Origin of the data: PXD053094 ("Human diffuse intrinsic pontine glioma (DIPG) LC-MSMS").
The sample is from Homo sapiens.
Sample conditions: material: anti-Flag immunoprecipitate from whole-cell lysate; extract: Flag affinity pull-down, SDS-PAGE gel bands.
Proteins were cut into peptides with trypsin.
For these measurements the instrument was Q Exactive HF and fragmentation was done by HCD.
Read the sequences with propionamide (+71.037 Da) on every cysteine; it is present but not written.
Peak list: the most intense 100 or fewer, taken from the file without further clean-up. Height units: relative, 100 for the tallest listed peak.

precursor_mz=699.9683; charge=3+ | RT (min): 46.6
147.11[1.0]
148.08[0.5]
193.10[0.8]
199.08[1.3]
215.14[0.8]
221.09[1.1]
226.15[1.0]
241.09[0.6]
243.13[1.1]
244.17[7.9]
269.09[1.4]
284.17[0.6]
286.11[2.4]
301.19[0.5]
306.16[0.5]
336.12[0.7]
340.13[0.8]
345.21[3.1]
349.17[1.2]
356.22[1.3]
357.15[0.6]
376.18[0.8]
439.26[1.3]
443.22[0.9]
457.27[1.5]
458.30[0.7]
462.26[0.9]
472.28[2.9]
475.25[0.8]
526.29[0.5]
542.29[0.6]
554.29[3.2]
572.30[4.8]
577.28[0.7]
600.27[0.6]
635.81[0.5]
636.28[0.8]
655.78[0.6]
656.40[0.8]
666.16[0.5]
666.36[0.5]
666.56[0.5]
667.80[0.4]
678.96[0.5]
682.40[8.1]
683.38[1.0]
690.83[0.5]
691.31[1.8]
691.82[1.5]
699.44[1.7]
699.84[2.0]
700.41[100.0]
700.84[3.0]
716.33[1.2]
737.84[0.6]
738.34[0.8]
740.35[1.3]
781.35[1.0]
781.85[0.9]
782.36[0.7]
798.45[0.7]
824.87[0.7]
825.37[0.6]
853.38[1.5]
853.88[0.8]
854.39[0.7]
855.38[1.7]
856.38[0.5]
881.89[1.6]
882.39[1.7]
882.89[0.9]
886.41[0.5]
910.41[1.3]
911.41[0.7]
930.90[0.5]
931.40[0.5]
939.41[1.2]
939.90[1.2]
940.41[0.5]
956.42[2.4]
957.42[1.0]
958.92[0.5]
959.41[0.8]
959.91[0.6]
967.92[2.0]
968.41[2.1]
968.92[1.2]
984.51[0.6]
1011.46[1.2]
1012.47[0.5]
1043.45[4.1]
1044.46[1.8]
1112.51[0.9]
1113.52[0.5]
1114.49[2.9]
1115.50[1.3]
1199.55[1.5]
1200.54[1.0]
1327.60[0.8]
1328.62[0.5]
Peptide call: YGDGGSSFQSTTGHCVHMR
P(correct): 99%
Mods: only the fixed ones
Elemental formula: C86H128N28O30S2
Intensity explained: 17%
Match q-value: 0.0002
Protein's organism: Homo sapiens
Measured neutral mass: 2096.883 Da
Stretches of unproven order: M18-R19
Interpreted peaks: y2 306.16 | y3 443.22 | y4 542.29 | y5 716.33 | y6 853.38 | y7 910.41 | y8 1011.46 | y9 1112.51 | y10 1199.55 | y10^2+ 600.27 | y11 1327.60 | y12^2+ 737.84 | y13^2+ 781.35 | y14^2+ 824.87 | y16^2+ 881.89 | y17^2+ 939.41 | y18^2+ 967.92 | b2 221.09 | b3 336.12 | y11-17^2+ 655.78 | y17-17^2+ 930.90 | y18-18^2+ 958.92 | y18-17^2+ 959.41 | a2 193.10 | y12^2+ 13C 738.34 | y13^2+ 13C 781.85 | y13^2+ 13C2 782.36 | y14^2+ 13C 825.37 | y6 13C 854.39 | y16^2+ 13C 882.39 | y16^2+ 13C2 882.89 | y7 13C 911.41 | y17-17^2+ 13C 931.40 | y17^2+ 13C 939.90 | y18-17^2+ 13C 959.91 | y18^2+ 13C 968.41 | y18^2+ 13C2 968.92 | y8 13C 1012.47 | y9 13C 1113.52 | y10 13C 1200.54